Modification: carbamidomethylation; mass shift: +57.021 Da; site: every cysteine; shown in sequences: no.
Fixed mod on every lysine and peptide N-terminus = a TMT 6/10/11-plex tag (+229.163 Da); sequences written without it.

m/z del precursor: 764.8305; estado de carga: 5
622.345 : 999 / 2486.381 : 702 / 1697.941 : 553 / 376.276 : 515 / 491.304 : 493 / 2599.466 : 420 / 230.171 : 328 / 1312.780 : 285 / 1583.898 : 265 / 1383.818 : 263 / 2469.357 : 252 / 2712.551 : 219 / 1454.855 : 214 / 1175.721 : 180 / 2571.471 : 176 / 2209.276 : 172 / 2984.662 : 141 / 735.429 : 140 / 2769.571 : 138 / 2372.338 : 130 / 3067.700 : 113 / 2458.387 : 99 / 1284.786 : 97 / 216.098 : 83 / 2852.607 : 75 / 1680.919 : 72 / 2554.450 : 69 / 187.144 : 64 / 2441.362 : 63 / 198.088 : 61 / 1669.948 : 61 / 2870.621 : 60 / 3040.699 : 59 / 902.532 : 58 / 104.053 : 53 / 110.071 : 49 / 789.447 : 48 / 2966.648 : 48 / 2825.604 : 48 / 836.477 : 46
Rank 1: TTWVTKHAAENPGKYNILGTNTIMDK - 0.99
Mods: only the fixed ones | Molecular formula: C160[13C]16H283N39[15N]4O48S | Calculated mass: 3819.1165 Da | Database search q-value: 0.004 | From protein: Heterogeneous nuclear ribonucleoprotein U (HNRNPU, Q00839) | Location: 511-536 | Stretches of unproven order: T1-K6, P12-K14
Ions assigned:
622.345 : 999 [y3] / 2486.381 : 702 [b16] / 1697.941 : 553 [b11] / 376.276 : 515 [y1] / 491.304 : 493 [y2] / 2599.466 : 420 [b17] / 230.171 : 328 [whole tag] / 1312.780 : 285 [b7] / 1583.898 : 265 [b10] / 1383.818 : 263 [b8] / 2469.357 : 252 [b16-NH3] / 2712.551 : 219 [b18] / 1454.855 : 214 [b9] / 1175.721 : 180 [b6] / 2571.471 : 176 [a17] / 2209.276 : 172 [b14] / 2984.662 : 141 [b21] / 735.429 : 140 [y4] / 2769.571 : 138 [b19] / 2372.338 : 130 [b15] / 3067.700 : 113 [b22-H2O] / 2458.387 : 99 [a16] / 1284.786 : 97 [a7] / 216.098 : 83 [internal TN] / 2852.607 : 75 [b20-H2O] / 1680.919 : 72 [b11-NH3] / 2554.450 : 69 [?] / 187.144 : 64 [?] / 2441.362 : 63 [?] / 198.088 : 61 [internal TN-H2O] / 1669.948 : 61 [a11] / 2870.621 : 60 [b20] / 3040.699 : 59 [?] / 902.532 : 58 [internal PGKYNI] / 104.053 : 53 [M immonium] / 110.071 : 49 [H immonium] / 789.447 : 48 [internal PGKYN] / 2966.648 : 48 [b21-H2O] / 2825.604 : 48 [?] / 836.477 : 46 [y5]

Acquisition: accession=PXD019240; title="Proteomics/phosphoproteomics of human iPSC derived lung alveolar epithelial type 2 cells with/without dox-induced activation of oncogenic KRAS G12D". The biological material was derived from Homo sapiens. Sample conditions: strain: iPSC line with NKX2-1 GFP and SFTPC tdTomato reporters; material: iPSC-derived alveolar epithelial type 2 cells; genotype: doxycycline-inducible KRAS G12D in AAVS1; extract: whole proteome; tmt mix: doxycycline vs vehicle. Digested with trypsin. Source instrument: Q Exactive HF-X. Note that fragments of known charge are reported as if singly charged.